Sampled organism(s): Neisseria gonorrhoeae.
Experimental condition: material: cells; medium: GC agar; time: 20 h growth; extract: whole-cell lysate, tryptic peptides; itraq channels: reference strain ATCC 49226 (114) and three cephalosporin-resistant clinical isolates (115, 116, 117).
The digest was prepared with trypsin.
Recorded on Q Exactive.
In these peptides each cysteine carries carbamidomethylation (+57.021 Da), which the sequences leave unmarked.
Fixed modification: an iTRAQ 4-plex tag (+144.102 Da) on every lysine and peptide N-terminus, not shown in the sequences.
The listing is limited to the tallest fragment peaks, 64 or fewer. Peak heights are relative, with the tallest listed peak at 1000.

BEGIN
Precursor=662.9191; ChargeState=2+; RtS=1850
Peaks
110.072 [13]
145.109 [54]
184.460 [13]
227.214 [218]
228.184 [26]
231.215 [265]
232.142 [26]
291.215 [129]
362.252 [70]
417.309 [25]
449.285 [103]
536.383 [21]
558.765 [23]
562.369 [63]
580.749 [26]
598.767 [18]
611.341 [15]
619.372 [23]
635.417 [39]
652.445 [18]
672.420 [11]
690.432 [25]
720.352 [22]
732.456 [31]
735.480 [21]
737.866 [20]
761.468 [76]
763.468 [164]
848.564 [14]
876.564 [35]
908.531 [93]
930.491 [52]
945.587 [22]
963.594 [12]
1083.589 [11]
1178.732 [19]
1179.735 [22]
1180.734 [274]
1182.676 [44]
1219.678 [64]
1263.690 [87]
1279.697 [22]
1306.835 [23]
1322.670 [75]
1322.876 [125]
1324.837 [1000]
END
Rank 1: KFAQISAK
Chance of being right: 0.99
PTMs: only the fixed ones | Formula: C53[13C]9H105N14[15N]3O14 | Monoisotopic mass: 1323.8240 Da | Explained intensity: 56% | Bond coverage: 7 of 7 | Order not shown by the fragments: none
Peak identities: 145.109 is tag ion; 291.215 is y1+; 362.252 is y2+; 417.309 is b1+; 449.285 is y3+; 536.383 is a2+; 562.369 is y4+; 635.417 is b3+; 672.420 is y5-H2O+; 690.432 is y5+; 735.480 is a4+; 761.468 is y6+; 763.468 is b4+; 848.564 is a5+; 876.564 is b5+; 908.531 is y7+; 945.587 is b6-H2O+; 963.594 is b6+; 1324.837 is parent+